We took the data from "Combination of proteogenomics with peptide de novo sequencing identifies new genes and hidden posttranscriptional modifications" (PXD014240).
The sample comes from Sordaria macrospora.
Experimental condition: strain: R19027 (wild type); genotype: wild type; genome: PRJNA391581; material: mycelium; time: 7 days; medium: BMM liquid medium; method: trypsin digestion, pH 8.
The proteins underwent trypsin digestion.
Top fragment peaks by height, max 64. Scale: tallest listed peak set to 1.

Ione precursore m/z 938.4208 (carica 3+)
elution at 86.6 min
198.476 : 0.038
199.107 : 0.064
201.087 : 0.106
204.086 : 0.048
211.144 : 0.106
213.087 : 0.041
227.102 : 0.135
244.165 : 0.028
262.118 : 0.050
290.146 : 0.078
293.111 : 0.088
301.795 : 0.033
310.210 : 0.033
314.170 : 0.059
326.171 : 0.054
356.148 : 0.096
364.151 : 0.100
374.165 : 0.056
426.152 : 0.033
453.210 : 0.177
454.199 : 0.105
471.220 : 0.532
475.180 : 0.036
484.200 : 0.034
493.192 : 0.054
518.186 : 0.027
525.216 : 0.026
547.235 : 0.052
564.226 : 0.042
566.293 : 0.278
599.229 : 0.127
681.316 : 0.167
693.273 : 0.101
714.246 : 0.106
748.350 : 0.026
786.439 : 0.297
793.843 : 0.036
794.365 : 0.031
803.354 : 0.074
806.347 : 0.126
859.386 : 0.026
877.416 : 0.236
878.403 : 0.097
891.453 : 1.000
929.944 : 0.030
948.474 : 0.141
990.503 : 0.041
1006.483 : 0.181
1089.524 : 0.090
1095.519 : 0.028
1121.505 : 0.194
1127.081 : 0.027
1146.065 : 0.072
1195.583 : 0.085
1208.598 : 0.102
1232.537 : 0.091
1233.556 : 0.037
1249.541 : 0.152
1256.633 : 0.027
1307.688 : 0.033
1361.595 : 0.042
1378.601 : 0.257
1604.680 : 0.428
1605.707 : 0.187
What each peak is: 290.146 y(2), 453.210 y(3), 566.293 y(4), 681.316 y(5), 891.453 y(7), 1006.483 y(8), 1121.505 y(9), 1378.601 y(11), 1604.680 y(13), 201.087 b(2), 364.151 b(3), 493.192 b(4), 564.226 b(5), 693.273 b(6), 806.347 b(7), 1232.537 y(10)-NH3, 1361.595 y(11)-NH3, 793.843 y(13)-H2O++, 475.180 b(4)-H2O, 859.386 b(8)-H2O, 199.107 PE-CO internal, 211.144 PL internal, 213.087 DP internal, 227.102 PE internal, 262.118 FN internal, 293.111 EY internal, 314.170 AEL internal, 326.171 DPL internal, 356.148 PEE internal, 484.200 PEEQ internal, 599.229 PEEQD internal
Likeliest peptide: AEYEAELAAFNPEEQDDPLDIYDR (almost certain, 99%)
Modifications: none | Calculated mass: 2812.2352 Da | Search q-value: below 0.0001 | Source protein: BUB protein kinase (SMACR_00378, A0A8S8ZRC3) | Location: 71-94 | Species: Sordaria macrospora